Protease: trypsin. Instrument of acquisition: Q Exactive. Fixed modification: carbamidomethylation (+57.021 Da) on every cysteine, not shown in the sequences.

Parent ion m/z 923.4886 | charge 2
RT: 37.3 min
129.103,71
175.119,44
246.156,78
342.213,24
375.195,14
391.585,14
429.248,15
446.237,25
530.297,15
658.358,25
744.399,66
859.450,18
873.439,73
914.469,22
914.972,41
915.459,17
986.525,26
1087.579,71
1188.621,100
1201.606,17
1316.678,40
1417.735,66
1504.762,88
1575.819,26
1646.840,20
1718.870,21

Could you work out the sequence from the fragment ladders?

Precursor record: m/z 923.4886 | charge 2+ | neutral mass 1844.963 Da.

Here is the y series, read from the C-terminus and starting from water plus a proton (19.018):
y1 175.119: +156.101 = R
y2 246.156: +71.037 = A
y3 375.195: +129.039 = E
y4 446.237: +71.042 = A
y? 744.399: +298.162 = unidentified residues
y? 873.439: +129.040 = E
y? 986.525: +113.086 = L/I
y? 1087.579: +101.054 = T
y? 1188.621: +101.042 = T
y? 1316.678: +128.057 = Q
y? 1417.735: +101.057 = T
y? 1504.762: +87.027 = S
y? 1575.819: +71.057 = A
y? 1646.840: +71.021 = A
From: last y ion; to: whole peptide (MH+); difference: 199.13 = tentatively A + K, order unknown

The b ladder begins at 1.007 (a proton) and is read from the N-terminus:
b? 342.213: +341.206 = unidentified residues
b? 429.248: +87.035 = S
b? 530.297: +101.049 = T
b? 658.358: +128.061 = Q

What the steps support is <gap 199.13>AASTQTTLE<gap 298.162>AEAR; they leave the rest open. Leu and Ile weigh the same, so both are written L.

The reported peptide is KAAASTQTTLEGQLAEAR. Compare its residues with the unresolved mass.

199.13: KA, 199.132 by calculation
298.162: GQL, 298.164 by calculation
Its calculated mass is 1844.959 Da, and the precursor gives 1844.963.

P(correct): 0.99
Matched peaks: 175.119 = y1 | 246.156 = y2 | 342.213 = b4 | 375.195 = y3 | 429.248 = b5 | 446.237 = y4 | 530.297 = b6 | 658.358 = b7 | 744.399 = y7 | 859.450 = y17(2+) | 873.439 = y8 | 914.469 = prec-18(2+) | 914.972 = prec-17(2+) | 986.525 = y9 | 1087.579 = y10 | 1188.621 = y11 | 1316.678 = y12 | 1417.735 = y13 | 1504.762 = y14 | 1575.819 = y15 | 1646.840 = y16